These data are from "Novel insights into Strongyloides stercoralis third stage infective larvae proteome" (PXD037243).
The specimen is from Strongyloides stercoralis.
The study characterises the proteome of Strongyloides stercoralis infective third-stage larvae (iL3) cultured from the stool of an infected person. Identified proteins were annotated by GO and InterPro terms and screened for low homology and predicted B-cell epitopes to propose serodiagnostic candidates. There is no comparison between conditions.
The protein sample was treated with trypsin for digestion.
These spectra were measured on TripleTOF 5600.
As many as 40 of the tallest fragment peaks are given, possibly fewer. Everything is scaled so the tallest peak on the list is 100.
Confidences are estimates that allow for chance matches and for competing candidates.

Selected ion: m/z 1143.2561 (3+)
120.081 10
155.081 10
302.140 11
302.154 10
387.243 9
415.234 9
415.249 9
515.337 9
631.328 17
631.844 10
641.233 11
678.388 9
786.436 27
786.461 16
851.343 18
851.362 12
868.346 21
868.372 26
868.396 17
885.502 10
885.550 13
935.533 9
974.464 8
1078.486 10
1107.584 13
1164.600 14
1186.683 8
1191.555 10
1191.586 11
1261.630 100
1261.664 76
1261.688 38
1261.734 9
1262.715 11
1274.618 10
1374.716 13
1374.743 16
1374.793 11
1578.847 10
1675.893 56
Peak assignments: 515.34 [y(5)], 678.39 [y(6) +Y], 1107.58 [y(10)], 1164.60 [y(11) +G], 1261.66 [y(12) +P], 631.33 [y(12)^2], 1374.74 [y(13) +L], 1578.85 [y(15) +GF], 1675.89 [y(16) +P], 641.23 [b(5)], 868.37 [b(7) +NI], 1078.49 [b(9) +PL], 1191.59 [b(10) +L], 851.34 [b(7)-NH3], 1274.62 [b(11)-H2O], 155.08 [internal PG], 302.15 [internal PGF], 415.23 [internal PGFL], 120.08 [immonium F]
Peptide: FC(+57.02)DAFNIPLLTFVDVPGFLPGTAQEYGGIIR, 0.90
Modifications: carbamidomethylation on C2 | Molecular formula: C161H239N37O44S | Calculated monoisotopic mass: 3426.7322 Da | Error: +4.2 ppm | Share of listed intensity explained: 48% | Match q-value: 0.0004 | Measured neutral mass: 3426.746 Da